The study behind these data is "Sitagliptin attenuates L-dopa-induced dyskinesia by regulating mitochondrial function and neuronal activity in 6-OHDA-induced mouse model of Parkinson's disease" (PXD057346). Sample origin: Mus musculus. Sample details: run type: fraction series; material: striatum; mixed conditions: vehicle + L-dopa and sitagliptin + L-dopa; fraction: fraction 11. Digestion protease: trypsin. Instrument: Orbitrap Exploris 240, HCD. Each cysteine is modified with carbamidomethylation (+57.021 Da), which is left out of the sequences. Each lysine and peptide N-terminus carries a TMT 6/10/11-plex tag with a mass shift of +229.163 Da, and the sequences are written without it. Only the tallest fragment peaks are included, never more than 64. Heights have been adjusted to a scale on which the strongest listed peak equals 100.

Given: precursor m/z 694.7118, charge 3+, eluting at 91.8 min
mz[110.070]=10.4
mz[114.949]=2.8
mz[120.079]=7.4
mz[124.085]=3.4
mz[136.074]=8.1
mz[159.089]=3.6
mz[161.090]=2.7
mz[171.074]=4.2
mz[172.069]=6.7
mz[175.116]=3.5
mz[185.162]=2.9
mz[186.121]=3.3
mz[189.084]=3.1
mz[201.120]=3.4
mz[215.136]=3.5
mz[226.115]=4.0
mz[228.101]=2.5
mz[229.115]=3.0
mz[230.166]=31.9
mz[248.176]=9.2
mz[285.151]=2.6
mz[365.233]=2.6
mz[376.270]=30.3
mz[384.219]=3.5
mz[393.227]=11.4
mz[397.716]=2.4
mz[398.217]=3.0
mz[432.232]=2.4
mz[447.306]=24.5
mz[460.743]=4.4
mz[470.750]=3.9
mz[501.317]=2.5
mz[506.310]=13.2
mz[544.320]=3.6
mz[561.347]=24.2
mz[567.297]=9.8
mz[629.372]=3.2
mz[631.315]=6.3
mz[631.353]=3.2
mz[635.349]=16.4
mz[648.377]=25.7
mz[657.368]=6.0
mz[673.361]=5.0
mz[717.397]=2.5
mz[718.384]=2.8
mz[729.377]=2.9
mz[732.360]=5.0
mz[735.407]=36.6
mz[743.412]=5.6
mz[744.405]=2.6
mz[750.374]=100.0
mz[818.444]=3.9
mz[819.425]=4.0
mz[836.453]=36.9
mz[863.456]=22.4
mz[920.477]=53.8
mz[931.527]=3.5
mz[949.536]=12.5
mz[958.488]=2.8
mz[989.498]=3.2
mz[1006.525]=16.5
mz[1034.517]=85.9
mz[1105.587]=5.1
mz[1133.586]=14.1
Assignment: YLEDLGNVLTSSNAK (0.99)
PTMs: only the fixed ones
Error: -13.2 ppm
Matched intensity: 84%
Cleavages seen: 14 of 14
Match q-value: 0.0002
Order taken from the database: none
Identified fragments:
immonium Y 136.074
int(TS-CO) 161.090
int(TS-H2O) 171.074
int(GN) 172.069
int(TS) 189.084
int(DL-CO) 201.120
int(LT) 215.136
int(DL) 229.115
cleaved tag 230.166
int(LGN) 285.151
a1 365.233
y1 376.270
int(LGNV) 384.219
b1 393.227
y2 447.306
b2 506.310
y3-NH3 544.320
y3 561.347
y4-NH3 631.353
b3 635.349
y4 648.377
y5-H2O 717.397
y5-NH3 718.384
b4-H2O 732.360
y5 735.407
b4 750.374
y6-H2O 818.444
y6-NH3 819.425
y6 836.453
b5 863.456
b6 920.477
y7-H2O 931.527
y7 949.536
a7 1006.525
b7 1034.517
a8 1105.587
b8 1133.586